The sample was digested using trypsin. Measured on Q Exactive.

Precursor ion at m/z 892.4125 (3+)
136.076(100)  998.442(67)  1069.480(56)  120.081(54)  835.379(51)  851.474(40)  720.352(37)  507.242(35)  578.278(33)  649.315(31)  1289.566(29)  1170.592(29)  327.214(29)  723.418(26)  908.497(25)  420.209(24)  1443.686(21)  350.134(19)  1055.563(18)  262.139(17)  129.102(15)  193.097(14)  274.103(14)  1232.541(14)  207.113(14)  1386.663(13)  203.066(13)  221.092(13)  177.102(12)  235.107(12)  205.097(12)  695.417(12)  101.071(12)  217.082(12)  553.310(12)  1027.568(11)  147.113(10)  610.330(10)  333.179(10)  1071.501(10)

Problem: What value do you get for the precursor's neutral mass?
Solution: 2674.216 Da, i.e. (m/z − 1.00728) × 3.

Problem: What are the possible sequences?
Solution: VARPEGLQGFDSEGYAYDAAASSADK, probability 99%

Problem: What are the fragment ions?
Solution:
- y1, 147.113
- y2, 262.139
- y3, 333.179
- y4, 420.209
- y5, 507.242
- y6, 578.278
- y7, 649.315
- y8, 720.352
- y9, 835.379
- y10, 998.442
- y11, 1069.480
- y12, 1232.541
- y13, 1289.566
- b3, 327.214
- b5, 553.310
- b6, 610.330
- b7, 723.418
- b8, 851.474
- b9, 908.497
- b10, 1055.563
- b11, 1170.592
- b13, 1386.663
- b14, 1443.686
- y1-H2O, 129.102
- a7, 695.417
- a10, 1027.568
- int. GF-CO, 177.102
- int. GY-CO, 193.097
- int. DS, 203.066
- int. GF, 205.097
- int. YA-CO, 207.113
- int. SE, 217.082
- int. GY, 221.092
- int. YA, 235.107
- int. SEG, 274.103
- int. FDS, 350.134
- Q immonium, 101.071
- F immonium, 120.081
- Y immonium, 136.076